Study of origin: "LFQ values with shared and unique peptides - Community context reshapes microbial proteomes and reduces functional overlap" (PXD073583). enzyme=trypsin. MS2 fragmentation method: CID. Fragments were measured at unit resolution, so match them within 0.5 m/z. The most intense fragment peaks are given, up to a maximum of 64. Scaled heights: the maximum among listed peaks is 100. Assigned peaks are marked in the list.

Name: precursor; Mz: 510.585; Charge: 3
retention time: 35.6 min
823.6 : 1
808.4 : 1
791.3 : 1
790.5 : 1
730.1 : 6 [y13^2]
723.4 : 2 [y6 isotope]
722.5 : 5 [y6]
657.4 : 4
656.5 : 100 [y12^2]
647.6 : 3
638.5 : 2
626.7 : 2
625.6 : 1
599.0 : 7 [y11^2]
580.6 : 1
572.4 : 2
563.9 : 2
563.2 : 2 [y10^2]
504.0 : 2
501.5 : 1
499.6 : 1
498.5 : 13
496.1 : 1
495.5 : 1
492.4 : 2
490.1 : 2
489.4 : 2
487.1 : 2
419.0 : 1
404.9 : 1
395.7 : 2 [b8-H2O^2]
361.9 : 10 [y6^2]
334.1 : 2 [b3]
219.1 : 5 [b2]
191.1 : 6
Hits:
1. AFDANSTTPIMHPK (0.99)
Calculated mass: 1528.7344 Da
Matched intensity: 71%
Cleavages seen: 5 of 13
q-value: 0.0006
Protein match: Glutamate synthase (NADPH/NADH) small chain (SAMN02745229_00054, A0A1M5PPK3)
Residues: 271-284
Protein's organism: Butyrivibrio fibrisolvens
Observed mass: 1528.733 Da